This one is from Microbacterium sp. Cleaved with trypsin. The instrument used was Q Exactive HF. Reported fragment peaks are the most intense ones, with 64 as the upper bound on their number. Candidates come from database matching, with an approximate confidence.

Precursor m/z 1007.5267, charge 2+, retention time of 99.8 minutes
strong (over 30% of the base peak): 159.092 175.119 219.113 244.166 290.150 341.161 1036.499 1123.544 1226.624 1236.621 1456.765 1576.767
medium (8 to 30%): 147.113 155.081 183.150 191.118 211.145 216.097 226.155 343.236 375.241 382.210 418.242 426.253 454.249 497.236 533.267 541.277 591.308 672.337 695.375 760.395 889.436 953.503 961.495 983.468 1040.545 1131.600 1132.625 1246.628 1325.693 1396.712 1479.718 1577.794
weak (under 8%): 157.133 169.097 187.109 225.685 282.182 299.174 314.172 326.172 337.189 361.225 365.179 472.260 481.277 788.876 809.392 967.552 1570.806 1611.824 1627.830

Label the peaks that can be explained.
147.113 = y1; 159.092 = W immonium; 191.118 = a2; 219.113 = b2; 226.155 = y2-H2O; 244.166 = y2; 290.150 = b3; 299.174 = ALN internal; 343.236 = y3; 672.337 = b7-NH3; 953.503 = y9; 1040.545 = y10; 1226.624 = y11; 1325.693 = y12; 1611.824 = y15

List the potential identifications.
FAALNTAVWSGGSFVYVPK - confident, 99%

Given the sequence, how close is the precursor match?
m/z (calc) = 1007.5253; error = +1.4 ppm.